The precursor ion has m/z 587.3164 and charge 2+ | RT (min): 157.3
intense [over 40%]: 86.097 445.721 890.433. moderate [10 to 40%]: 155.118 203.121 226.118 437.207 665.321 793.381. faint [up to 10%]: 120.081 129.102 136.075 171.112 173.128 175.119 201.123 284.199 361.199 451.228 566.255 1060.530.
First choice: LGLPQVDFER (confidence 99%)
Calculated monoisotopic mass: 1172.6190 Da | Precursor error: -0.6 ppm | Bond coverage: 8 of 9 | Protein's organism: Pseudomonas putida | Precursor neutral mass: 1172.618 Da | Stretches of unproven order: F8-E9
Matched peaks: 86.097 is imm. L/I | 120.081 is imm. F | 171.112 is b2 | 175.119 is y1 | 226.118 is int PQ | 284.199 is b3 | 437.207 is y7-17^2 | 445.721 is y7^2 | 451.228 is y3 | 566.255 is y4 | 665.321 is y5 | 793.381 is y6 | 890.433 is y7 | 1060.530 is y9

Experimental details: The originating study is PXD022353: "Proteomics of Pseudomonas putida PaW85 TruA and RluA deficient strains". The origin of the sample is Pseudomonas putida KT2440. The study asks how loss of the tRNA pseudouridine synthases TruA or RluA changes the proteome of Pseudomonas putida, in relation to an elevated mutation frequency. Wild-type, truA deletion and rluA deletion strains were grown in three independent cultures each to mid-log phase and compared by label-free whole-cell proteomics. Digest: trypsin. Instrument = LTQ Orbitrap XL.